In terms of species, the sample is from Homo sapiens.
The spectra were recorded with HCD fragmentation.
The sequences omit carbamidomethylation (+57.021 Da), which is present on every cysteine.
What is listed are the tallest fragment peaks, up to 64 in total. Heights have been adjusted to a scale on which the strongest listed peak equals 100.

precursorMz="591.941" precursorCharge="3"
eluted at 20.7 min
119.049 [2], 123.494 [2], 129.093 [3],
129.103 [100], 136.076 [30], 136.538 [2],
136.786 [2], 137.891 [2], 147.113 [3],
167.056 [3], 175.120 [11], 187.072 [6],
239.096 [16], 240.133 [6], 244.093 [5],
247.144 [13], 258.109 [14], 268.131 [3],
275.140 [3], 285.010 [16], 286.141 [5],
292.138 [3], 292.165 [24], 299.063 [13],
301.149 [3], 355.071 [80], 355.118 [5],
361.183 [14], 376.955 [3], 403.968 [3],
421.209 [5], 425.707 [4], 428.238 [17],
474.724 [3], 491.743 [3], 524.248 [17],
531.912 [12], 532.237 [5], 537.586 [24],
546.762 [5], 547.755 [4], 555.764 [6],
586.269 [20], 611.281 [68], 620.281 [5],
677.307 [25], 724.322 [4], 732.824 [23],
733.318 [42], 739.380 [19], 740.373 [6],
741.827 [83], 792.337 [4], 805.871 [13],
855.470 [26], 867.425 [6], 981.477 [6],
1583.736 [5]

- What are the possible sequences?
  YKENEENQKSYGER, probability 99%

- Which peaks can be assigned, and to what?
  175.12 is y1+ | 361.18 is y3+ | 524.25 is y4+ | 611.28 is y5+ | 739.38 is y6+ | 867.43 is y7+ | 981.48 is y8+ | 555.76 is y9++ | 620.28 is y10++ | 677.31 is y11++ | 741.83 is y12++ | 805.87 is y13++ | 537.59 is y13+++ | 292.17 is b2+ | 421.21 is b3+ | 268.13 is b4++ | 425.71 is y7-NH3++ | 546.76 is y9-H2O++ | 732.82 is y12-H2O++ | 733.32 is y12-NH3++ | 275.14 is b2-NH3+ | 586.27 is p-NH3+++ | 187.07 is internal-GE | 244.09 is internal-EN | 136.08 is Imm-Y